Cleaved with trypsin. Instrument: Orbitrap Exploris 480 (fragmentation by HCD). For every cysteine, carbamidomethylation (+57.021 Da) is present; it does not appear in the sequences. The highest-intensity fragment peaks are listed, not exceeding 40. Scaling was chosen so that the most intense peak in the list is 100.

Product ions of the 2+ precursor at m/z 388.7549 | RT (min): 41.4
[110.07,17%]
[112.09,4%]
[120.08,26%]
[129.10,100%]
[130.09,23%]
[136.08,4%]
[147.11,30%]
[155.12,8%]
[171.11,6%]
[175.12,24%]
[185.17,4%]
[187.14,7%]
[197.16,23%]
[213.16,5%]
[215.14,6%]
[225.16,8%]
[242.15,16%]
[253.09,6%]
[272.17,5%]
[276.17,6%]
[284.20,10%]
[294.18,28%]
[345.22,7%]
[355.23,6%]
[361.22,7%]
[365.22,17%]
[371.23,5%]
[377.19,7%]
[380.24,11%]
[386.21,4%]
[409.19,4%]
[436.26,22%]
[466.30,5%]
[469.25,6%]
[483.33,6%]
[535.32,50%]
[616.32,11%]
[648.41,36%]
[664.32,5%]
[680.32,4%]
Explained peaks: {"147.11": "y1 +K", "294.18": "y2 +F", "365.22": "y3 +A", "436.26": "y4 +A", "535.32": "y5 +V", "648.41": "y6 +I", "483.33": "b5", "129.10": "y1-H2O", "130.09": "y1-NH3", "276.17": "y2-H2O", "225.16": "b2-NH3", "466.30": "b5-NH3", "380.24": "parent-NH3++", "171.11": "internal VA", "185.17": "internal IV-CO", "213.16": "internal IV", "242.15": "internal VAA", "284.20": "internal IVA", "355.23": "internal IVAA", "120.08": "imm. F"}
Peptide: KIVAAFK
Chance of being right: 0.99
Not ruled out: none found
Modifications: none
Backbone bonds with an ion: 6 of 6
Observed mass: 775.495 Da